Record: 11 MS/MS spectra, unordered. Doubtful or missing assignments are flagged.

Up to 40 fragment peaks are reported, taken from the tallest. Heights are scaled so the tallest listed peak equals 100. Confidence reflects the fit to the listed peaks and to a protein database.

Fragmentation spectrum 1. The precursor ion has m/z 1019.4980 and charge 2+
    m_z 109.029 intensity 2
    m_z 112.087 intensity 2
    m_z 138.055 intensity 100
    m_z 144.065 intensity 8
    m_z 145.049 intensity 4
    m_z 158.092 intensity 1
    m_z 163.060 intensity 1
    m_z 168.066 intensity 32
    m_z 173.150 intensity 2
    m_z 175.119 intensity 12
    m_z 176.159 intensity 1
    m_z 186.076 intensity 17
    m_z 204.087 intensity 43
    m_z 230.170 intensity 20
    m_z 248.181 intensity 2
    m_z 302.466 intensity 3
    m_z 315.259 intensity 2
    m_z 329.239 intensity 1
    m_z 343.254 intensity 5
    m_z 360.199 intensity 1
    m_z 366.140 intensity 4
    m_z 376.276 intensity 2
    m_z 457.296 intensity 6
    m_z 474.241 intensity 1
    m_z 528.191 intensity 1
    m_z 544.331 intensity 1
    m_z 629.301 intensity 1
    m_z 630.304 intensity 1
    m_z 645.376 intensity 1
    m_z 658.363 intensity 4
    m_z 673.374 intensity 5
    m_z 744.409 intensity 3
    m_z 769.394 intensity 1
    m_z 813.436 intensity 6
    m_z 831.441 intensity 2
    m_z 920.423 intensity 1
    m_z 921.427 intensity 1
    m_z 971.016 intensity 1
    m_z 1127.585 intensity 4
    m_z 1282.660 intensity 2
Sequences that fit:
1) [+229.1629]-LNSEAS[+79.9663]PSREAINGQR	65%
2) [+229.1629]-LNSEASPS[+79.9663]REAINGQR	35%
The doubt is over which residue is modified.
Taxon: Homo sapiens
Neutral mass: 2036.981 Da
Peak identities (best match):
ion	m/z
cleaved tag	230.170
y1+	175.119
b6-H3PO4+	813.436
b2+	457.296
b4+	673.374
b1+	343.254
y6+	658.363
y10+	1127.585
b5+	744.409
immonium R-NH3	112.087
b10-H3PO4+	1282.660
a1+	315.259
y1-NH3+	158.092
y4+	474.241
b3+	544.331
y7-H2O+	769.394
a4+	645.376
y3+	360.199

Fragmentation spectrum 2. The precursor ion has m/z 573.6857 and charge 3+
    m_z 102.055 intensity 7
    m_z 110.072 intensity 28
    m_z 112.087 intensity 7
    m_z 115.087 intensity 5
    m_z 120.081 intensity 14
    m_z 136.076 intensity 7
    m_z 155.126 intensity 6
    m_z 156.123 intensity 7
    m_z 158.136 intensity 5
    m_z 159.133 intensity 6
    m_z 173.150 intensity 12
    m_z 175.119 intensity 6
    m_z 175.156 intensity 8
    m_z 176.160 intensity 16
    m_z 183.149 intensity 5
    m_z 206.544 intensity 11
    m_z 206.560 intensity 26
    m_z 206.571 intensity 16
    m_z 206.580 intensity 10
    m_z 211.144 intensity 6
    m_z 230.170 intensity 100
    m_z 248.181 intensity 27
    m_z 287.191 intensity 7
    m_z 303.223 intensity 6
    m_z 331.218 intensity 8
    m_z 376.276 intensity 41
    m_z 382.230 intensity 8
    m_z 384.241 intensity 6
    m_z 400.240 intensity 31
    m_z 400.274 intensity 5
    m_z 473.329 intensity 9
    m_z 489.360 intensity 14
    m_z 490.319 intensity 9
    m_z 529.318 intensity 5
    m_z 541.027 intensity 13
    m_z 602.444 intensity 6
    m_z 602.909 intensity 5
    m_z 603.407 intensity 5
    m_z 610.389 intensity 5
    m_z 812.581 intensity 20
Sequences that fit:
1) [+229.1629]-TS[+79.9663]PRRPLILK[+229.1629]	98%
Modified residues: a TMT 6/10/11-plex tag on the N-terminus, phosphorylation on S2 and a TMT 6/10/11-plex tag on K10
Taxon: Homo sapiens
Neutral mass: 1718.035 Da
Peak identities:
ion	m/z
cleaved tag	230.170
y1+	376.276
b2-H3PO4+	400.240
y5+	812.581
y2+	489.360
parent-H3PO4+++	541.027
b1+	331.218
immonium R-NH3	112.087
a1+	303.223
y3+	602.444
y8-NH3++ isotope	603.407
y8-NH3++	602.909

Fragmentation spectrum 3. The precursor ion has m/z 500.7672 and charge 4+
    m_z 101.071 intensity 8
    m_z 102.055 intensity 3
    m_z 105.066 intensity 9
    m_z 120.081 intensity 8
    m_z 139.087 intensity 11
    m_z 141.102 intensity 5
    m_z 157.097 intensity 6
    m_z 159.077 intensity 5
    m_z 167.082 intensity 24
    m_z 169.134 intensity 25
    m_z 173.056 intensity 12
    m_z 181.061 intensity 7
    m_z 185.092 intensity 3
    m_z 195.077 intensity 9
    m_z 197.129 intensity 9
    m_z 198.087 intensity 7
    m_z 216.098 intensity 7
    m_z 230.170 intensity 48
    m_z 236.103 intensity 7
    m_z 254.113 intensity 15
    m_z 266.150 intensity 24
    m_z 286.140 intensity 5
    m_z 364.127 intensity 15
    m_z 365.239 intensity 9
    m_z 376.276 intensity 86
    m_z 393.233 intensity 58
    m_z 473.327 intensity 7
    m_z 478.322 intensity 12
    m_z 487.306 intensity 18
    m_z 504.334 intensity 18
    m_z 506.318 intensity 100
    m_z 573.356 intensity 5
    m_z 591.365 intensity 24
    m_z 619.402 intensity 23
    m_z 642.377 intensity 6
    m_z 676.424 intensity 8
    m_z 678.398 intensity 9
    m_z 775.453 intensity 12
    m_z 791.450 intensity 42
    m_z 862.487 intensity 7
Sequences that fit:
1) [+229.1629]-YLLGDAPVS[+79.9663]PSSQK[+229.1629]	99%
Modified residues: a TMT 6/10/11-plex tag on the N-terminus, phosphorylation on S9 and a TMT 6/10/11-plex tag on K14
Taxon: Homo sapiens
Neutral mass: 1999.040 Da
Peak identities:
ion	m/z
b2+	506.318
y1+	376.276
b1+	393.233
cleaved tag	230.170
b5+	791.450
int. PV-CO	169.134
y3+	591.365
int. PS-H2O	167.082
b3+	619.402
y2+	504.334
y2-NH3+	487.306
int. PVS[+79.9663]	364.127
a2+	478.322
y5+	775.453
int. GD	173.056
y4+	678.398
int. PV	197.129
a1+	365.239
b4+	676.424
immonium Q	101.071
int. SQ	216.098
int. SQ-H2O	198.087
b6+	862.487
int. PS-CO	157.097
int. LGD	286.140
y3-H2O+	573.356
int. PS	185.092

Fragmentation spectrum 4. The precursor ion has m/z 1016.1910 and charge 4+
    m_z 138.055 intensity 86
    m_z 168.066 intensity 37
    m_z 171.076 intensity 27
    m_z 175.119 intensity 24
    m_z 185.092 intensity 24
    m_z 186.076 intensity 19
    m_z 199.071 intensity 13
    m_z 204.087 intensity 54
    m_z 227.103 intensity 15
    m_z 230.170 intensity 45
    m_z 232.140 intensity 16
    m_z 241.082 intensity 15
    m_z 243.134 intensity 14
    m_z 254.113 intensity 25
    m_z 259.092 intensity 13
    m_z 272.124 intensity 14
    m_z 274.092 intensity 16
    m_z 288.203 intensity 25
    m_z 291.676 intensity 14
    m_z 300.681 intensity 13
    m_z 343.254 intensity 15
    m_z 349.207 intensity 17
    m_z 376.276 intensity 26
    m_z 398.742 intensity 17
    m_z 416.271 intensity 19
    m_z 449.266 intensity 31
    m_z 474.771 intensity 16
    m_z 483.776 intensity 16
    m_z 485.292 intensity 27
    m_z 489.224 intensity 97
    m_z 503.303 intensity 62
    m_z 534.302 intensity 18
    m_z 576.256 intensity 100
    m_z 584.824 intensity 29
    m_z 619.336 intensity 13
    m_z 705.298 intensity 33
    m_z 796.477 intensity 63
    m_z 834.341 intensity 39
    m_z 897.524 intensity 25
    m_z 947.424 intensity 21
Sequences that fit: no reliable match
Neutral mass: 4060.735 Da

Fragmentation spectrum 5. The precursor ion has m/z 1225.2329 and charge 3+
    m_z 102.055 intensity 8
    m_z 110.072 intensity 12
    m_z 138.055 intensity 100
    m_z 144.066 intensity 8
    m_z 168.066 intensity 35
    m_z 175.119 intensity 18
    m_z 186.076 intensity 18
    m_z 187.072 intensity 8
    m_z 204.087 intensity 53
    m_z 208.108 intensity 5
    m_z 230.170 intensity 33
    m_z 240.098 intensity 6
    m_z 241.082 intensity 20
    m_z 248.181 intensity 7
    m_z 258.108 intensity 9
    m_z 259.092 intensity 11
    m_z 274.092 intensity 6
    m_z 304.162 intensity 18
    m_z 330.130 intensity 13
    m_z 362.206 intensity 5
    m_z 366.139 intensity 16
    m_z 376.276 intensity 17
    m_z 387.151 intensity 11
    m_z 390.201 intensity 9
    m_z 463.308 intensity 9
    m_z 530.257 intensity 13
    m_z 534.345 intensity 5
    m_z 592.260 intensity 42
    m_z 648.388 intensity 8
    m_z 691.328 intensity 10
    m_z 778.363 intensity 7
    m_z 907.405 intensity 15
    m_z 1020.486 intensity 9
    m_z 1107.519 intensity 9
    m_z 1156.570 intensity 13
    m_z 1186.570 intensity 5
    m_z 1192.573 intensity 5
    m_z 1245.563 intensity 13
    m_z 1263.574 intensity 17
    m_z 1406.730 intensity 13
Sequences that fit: no confident match
Neutral mass: 3672.677 Da

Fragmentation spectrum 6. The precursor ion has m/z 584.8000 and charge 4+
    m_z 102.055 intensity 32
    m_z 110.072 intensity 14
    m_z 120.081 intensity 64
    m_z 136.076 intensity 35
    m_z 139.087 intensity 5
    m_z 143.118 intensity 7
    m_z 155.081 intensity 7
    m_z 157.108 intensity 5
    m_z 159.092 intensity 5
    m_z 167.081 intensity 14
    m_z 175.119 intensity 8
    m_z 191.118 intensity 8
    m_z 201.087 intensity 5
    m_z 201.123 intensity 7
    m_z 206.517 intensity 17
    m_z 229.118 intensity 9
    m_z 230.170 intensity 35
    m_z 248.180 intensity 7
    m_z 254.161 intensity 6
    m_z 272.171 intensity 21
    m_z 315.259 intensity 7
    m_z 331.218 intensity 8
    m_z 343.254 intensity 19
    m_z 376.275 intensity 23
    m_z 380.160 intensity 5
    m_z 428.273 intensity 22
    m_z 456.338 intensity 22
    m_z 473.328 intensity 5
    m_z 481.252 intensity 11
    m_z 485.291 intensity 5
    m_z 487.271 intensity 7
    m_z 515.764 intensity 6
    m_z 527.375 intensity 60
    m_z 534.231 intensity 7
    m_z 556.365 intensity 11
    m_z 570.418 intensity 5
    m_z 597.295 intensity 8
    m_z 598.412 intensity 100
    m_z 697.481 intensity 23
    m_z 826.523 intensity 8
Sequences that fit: no confident match
Neutral mass: 2335.171 Da

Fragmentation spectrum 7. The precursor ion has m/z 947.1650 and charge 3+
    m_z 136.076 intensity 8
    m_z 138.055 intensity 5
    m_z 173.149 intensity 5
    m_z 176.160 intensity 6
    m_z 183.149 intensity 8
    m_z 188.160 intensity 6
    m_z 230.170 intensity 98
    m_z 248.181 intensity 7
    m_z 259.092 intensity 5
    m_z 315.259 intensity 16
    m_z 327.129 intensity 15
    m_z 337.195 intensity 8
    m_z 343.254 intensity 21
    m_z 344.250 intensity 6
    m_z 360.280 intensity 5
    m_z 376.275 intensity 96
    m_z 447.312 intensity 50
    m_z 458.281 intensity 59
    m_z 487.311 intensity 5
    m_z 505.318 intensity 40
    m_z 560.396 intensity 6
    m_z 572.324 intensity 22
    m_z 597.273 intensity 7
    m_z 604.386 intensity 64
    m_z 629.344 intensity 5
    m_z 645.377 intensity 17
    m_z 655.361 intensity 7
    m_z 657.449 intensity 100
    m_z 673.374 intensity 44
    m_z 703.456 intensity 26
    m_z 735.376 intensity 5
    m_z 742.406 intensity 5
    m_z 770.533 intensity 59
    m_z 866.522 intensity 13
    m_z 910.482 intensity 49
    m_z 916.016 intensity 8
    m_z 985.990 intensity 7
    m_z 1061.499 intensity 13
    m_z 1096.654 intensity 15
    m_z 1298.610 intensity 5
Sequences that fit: not identified
Neutral mass: 2838.473 Da

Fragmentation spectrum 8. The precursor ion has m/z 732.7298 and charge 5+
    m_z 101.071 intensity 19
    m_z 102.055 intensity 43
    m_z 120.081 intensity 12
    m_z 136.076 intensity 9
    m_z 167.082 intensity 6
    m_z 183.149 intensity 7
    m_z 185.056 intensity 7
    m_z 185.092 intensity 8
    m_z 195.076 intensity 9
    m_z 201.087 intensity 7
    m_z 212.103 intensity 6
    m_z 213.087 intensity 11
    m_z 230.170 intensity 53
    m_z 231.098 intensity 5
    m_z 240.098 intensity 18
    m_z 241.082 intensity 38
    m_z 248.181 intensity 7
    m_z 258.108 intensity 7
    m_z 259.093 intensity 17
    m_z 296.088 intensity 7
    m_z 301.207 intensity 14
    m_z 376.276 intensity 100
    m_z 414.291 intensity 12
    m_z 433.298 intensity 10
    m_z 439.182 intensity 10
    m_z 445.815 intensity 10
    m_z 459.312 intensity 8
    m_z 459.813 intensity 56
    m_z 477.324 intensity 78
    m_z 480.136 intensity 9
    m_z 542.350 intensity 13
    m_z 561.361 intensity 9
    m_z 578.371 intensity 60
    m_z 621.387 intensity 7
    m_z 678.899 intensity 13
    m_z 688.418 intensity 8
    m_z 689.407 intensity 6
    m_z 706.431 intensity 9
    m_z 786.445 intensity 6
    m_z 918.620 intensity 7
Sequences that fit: unknown
Neutral mass: 3658.613 Da

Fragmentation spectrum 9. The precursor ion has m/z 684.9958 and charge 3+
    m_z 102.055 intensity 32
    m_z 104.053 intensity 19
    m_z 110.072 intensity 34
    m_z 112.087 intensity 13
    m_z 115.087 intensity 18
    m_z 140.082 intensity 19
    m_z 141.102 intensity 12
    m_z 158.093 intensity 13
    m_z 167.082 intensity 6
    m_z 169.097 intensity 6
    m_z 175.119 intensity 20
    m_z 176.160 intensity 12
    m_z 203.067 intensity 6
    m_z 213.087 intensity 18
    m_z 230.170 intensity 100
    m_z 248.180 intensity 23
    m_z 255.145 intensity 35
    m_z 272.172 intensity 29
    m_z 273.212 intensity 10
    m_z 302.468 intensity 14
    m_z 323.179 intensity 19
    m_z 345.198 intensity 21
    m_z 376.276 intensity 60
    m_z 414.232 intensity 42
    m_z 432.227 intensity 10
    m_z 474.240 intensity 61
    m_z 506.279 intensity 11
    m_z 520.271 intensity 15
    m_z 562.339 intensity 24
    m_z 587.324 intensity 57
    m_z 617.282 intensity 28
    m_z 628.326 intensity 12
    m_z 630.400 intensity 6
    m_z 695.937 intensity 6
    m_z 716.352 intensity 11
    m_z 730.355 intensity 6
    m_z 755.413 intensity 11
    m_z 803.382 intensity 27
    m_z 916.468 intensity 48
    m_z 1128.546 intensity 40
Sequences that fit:
1) [+229.1629]-DSGRLS[+79.9663]PDLSVC[+57.0215]GQPR	99%
Modified residues: a TMT 6/10/11-plex tag on the N-terminus, phosphorylation on S6 and carbamidomethylation on C12
Taxon: Homo sapiens
Neutral mass: 2051.966 Da
Peak identities:
ion	m/z
cleaved tag	230.170
y8+	916.468
y10+	1128.546
y2-NH3+	255.145
y2+	272.172
y5+	617.282
y7+	803.382
b1+	345.198
y1+	175.119
b4++	323.179
b8-H3PO4++	520.271
immonium R-NH3	112.087
y1-NH3+	158.093
b4-NH3+	628.326
y6+	716.352
b2+	432.227

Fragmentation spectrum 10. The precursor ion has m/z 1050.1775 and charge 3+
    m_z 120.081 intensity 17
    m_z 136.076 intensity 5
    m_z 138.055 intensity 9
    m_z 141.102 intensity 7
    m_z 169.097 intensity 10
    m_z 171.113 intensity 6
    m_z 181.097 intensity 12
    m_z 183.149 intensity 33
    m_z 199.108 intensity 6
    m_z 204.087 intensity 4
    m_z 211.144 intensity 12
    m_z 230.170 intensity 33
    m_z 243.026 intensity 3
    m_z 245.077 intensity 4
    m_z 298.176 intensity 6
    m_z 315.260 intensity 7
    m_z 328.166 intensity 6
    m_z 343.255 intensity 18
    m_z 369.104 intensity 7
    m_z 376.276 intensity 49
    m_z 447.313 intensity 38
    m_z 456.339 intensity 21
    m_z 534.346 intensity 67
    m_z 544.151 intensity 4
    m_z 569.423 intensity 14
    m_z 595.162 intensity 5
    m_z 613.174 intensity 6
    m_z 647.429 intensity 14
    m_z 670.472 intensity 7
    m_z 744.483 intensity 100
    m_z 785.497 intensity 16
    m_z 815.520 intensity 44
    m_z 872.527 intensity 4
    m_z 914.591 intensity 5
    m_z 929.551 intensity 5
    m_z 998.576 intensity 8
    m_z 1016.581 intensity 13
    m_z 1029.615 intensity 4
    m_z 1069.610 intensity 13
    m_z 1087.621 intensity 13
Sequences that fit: none found
Neutral mass: 3147.511 Da

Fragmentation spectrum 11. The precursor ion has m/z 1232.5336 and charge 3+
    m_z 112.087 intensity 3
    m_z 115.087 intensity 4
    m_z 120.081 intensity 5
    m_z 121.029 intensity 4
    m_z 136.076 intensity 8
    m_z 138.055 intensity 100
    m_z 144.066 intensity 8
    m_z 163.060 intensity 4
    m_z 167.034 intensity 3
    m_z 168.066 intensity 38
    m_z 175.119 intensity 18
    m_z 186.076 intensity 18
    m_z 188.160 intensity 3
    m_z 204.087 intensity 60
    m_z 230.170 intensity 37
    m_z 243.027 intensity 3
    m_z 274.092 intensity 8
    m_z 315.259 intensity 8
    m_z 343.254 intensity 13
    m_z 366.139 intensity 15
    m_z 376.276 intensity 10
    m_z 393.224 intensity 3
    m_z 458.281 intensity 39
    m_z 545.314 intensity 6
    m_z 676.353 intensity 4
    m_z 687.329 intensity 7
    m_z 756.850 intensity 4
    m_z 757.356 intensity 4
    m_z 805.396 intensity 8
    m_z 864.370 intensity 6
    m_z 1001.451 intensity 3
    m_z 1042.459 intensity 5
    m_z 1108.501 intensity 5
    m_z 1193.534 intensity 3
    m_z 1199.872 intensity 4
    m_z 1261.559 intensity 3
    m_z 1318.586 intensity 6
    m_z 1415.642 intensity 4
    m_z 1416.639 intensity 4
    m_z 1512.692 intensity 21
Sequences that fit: unassigned
Neutral mass: 3694.579 Da

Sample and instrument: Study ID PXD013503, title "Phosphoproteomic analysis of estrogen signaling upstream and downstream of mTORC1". The sample was prepared from Homo sapiens. Instrument | Q Exactive.